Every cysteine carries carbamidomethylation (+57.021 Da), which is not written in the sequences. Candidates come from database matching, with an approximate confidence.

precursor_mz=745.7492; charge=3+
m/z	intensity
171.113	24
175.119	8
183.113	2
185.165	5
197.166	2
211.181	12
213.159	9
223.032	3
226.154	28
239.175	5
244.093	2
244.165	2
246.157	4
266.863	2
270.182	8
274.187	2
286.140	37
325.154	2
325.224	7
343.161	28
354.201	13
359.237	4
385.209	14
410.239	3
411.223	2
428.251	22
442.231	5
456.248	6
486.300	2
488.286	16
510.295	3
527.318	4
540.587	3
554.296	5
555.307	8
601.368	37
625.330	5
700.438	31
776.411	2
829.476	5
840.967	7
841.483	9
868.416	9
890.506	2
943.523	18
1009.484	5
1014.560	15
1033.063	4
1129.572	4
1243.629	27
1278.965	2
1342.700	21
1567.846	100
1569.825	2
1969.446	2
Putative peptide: GIDGLVIPKVNDANEVIEIAR, 99%
Modifications: none
Chemical formula: C98H167N27O32
Calculated monoisotopic mass: 2234.2270 Da
Precursor mass error: -0.6 ppm
Protein: Putative citrate/ citryl-CoA lyase (citE, A0A060HMJ4)
Observed mass: 2234.226 Da
Fragment assignments: 171.11 [b2], 175.12 [y1], 185.17 [LV-CO internal], 213.16 [LV internal], 226.15 [PK internal], 244.09 [NE internal], 246.16 [y2], 270.18 [GLV internal], 286.14 [b3], 325.15 [b4-H2O], 325.22 [PKV internal], 343.16 [b4], 359.24 [y3], 385.21 [DGLV internal], 428.25 [a5], 456.25 [b5], 488.29 [y4], 527.32 [a6], 554.30 [PKVND internal], 555.31 [b6], 601.37 [y5], 625.33 [PKVNDA internal], 700.44 [y6], 829.48 [y7], 840.97 [y15++], 890.51 [y16++], 943.52 [y8], 1014.56 [y9], 1033.06 [y19++], 1129.57 [y10], 1243.63 [y11], 1342.70 [y12], 1567.85 [y14]

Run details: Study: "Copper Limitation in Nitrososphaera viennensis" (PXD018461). The sample is from Nitrososphaera viennensis EN76. Sample conditions: strain: EN76; material: cells; treatment: copper limitation (TETA chelator); time: 13 days; extract: TRIzol protein extract. Peptides were produced with trypsin as the protease. Mass spectrometer used: Q Exactive Plus. Where isotope peaks gave a fragment's charge, it was converted to its singly charged m/z.